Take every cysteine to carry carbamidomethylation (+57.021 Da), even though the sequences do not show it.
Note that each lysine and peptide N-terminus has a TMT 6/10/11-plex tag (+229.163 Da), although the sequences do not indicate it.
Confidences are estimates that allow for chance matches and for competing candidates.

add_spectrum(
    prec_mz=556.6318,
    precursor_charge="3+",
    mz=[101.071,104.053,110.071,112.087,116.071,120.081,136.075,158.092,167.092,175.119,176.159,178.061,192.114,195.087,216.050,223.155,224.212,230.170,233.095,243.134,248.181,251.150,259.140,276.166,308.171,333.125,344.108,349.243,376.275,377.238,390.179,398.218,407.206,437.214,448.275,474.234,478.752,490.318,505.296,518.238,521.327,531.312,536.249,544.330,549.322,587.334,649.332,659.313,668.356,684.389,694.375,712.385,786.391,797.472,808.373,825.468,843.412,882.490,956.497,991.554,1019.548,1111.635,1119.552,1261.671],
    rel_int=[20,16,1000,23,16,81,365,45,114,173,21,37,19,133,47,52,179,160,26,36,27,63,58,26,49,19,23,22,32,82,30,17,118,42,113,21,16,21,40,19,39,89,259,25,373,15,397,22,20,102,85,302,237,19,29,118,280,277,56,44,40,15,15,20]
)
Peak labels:
| m/z | ion |
|---|---|
| 175.12 | y1 |
| 276.17 | y2 |
| 407.21 | y3 |
| 536.25 | y4 |
| 649.33 | y5 |
| 786.39 | y6 |
| 843.41 | y7 |
| 956.50 | y8 |
| 478.75 | y8²⁺ |
| 1119.55 | y9 |
| 377.24 | b1 |
| 448.28 | b2 |
| 549.32 | b3 |
| 712.39 | b4 |
| 825.47 | b5 |
| 882.49 | b6 |
| 1019.55 | b7 |
| 1261.67 | b9 |
| 158.09 | y1-NH3 |
| 259.14 | y2-NH3 |
| 390.18 | y3-NH3 |
| 518.24 | y4-H2O |
| 531.31 | b3-H2O |
| 694.38 | b4-H2O |
| 349.24 | a1 |
| 521.33 | a3 |
| 684.39 | a4 |
| 797.47 | a5 |
| 991.55 | a7 |
| 167.09 | GH-CO internal |
| 195.09 | GH internal |
| 223.16 | HL-CO internal |
| 233.10 | MT internal |
| 243.13 | LE internal |
| 251.15 | HL internal |
| 308.17 | LGH internal |
| 437.21 | GHLE internal |
| 104.05 | M immonium |
| 110.07 | H immonium |
| 112.09 | R-NH3 immonium |
| 120.08 | F immonium |
| 136.08 | Y immonium |
| 230.17 | intact tag |
Suggested sequence: FATYLGHLEMTR
Match confidence: very strong, 99%
Elemental formula: C73[13C]4H119N18[15N]O20S
Monoisotopic mass: 1666.8704 Da
Mass error: +1.9 ppm
Backbone bonds with an ion: 11 of 11
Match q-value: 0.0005
Protein: beta-N-acetylhexosaminidase (NEMVEDRAFT_v1g241973, A7S0E8)
Protein's organism: Nematostella vectensis
Observed mass: 1666.874 Da
Order not fixed by the main ion series: none

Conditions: Source species: Nematostella vectensis. Recorded for this sample: material: decellularized mesoglea (extracellular matrix). The proteins had been digested by trypsin. The mass spectrometer was Q Exactive.